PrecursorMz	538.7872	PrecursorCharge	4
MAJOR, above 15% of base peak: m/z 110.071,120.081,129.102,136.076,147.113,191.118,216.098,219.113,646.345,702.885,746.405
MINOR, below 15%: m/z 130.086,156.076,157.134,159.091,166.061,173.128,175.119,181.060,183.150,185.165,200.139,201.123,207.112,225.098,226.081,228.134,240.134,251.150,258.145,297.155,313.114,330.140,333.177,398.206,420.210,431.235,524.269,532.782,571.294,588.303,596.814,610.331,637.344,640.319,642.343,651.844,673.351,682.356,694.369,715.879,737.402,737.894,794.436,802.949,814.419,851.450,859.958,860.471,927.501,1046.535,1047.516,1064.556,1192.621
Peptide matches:
#1 AFSQNISLVQHLRTHSGEK: 99%
Monoisotopic mass: 2151.1185 Da
Error: +0.6 ppm
Matched intensity: 80%
Bonds covered: 14 of 18
Residues the ladder does not order: S3-Q4, R13-H15, G17-E18
Fragment ions:
147.113  y1
333.177  y3
420.210  y4
814.419  y7
927.501  y8
1064.556  y9
532.782  y9^2+
1192.621  y10
596.814  y10^2+
398.206  y10^3+
646.345  y11^2+
431.235  y11^3+
702.885  y12^2+
746.405  y13^2+
802.949  y14^2+
859.958  y15^2+
694.369  y18^3+
219.113  b2
129.102  y1-H2O
130.086  y1-NH3
258.145  y2-H2O
1046.535  y9-H2O
524.269  y9-NH3^2+
588.303  y10-NH3^2+
637.344  y11-H2O^2+
737.402  y13-H2O^2+
737.894  y13-NH3^2+
794.436  y14-NH3^2+
851.450  y15-NH3^2+
191.118  a2
173.128  internal-IS-CO
200.139  internal-NI-CO
201.123  internal-IS
216.098  internal-SQ
225.098  internal-HS
228.134  internal-NI
251.150  internal-HL
330.140  internal-SQN
110.071  imm. H
120.081  imm. F

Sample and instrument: Experimental condition: run type: standard. Tandem mass spectra were obtained by HCD. Origin: chemical peptide synthesis.